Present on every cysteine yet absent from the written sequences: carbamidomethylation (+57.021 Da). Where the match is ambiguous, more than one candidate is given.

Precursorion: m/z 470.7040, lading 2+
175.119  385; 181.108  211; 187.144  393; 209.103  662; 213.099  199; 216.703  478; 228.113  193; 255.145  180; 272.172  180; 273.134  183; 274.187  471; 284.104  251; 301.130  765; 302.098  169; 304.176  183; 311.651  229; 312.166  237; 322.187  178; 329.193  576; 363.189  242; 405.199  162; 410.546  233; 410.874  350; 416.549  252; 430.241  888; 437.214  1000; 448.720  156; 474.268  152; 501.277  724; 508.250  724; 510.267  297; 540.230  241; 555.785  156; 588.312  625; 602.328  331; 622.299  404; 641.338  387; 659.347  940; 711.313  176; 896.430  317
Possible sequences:
  DGEEPTVHG - good
Mods: none | Formula: C38H57N11O17 | Calculated monoisotopic mass: 939.3934 Da | Precursor mass error: +0.1 ppm | Observed mass: 939.393 Da | Order taken from the database: D1-E3, P5-T6, H8-G9
Peak identities:
y2+ 213.099
b3+ 302.098
y3+ 312.166
y5+ 510.267
Further peaks fit a co-eluting peptide: HALDANQGTATGPR, 3+, precursor 470.24. Ions: y1+ 175.119, b2+ 209.103, y2+ 272.172, b3+ 322.187, y3+ 329.193, y4+ 430.241, b4+ 437.214, y5+ 501.277, b5+ 508.250, y6+ 602.328, b6+ 622.299, y7+ 659.347

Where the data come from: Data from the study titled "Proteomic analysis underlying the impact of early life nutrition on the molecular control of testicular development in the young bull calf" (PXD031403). The sample originates from Bos taurus. Sample conditions: material: testes parenchyma. Digested with trypsin. Fragmentation by HCD; spectra measured on Q Exactive.